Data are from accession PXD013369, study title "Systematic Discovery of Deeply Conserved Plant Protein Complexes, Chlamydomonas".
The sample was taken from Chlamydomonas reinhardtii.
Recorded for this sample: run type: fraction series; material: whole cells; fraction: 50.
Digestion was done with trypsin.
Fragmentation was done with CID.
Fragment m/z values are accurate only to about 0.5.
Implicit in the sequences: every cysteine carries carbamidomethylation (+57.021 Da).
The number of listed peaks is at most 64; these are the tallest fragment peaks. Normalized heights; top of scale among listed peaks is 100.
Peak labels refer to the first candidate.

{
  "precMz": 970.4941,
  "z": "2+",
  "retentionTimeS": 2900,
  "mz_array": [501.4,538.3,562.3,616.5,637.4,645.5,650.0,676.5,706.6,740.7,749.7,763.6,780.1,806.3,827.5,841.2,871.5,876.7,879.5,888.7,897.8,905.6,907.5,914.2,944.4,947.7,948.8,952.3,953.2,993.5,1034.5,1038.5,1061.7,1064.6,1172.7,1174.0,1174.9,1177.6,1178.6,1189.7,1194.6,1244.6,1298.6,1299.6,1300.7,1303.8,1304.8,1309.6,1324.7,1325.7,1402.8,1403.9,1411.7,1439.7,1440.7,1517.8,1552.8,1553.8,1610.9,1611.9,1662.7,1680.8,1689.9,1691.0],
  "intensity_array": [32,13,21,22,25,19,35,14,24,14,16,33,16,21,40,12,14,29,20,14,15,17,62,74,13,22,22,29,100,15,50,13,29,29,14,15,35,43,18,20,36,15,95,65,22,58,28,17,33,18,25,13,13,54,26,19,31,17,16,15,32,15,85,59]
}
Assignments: y4 (501.4), b5 (538.3), y5 (616.5), b6 (637.4), y6 (763.6), b15++ (841.2), y7 (876.7), b8 (879.5), b16++ (897.8), y16++ (914.2), y8 (947.7), b9 (993.5), y9 (1061.7), b10 (1064.6), y10-NH3 (1172.7), b11 (1177.6), b11 M+1 (1178.6), y10 (1189.7), y11 (1303.8), y11 M+1 (1304.8), b12 (1324.7), b12 M+1 (1325.7), y12 (1402.8), y12 M+1 (1403.9), a13 (1411.7), b13 (1439.7), b13 M+1 (1440.7), y13 (1517.8), b14 (1552.8), b14 M+1 (1553.8), b15 (1680.8), y15 (1689.9), y15 M+1 (1691.0)
Top hit: IHGDDVNQNALFDIQIK [confident, 99%]
Modified residues: none
Formula: C85H134N24O28
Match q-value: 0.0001
From protein: Alpha-1,4 glucan phosphorylase (PHOA, Q2VA40)
Protein positions: 588-604
Observed mass: 1938.974 Da
Order taken from the database: G3-D4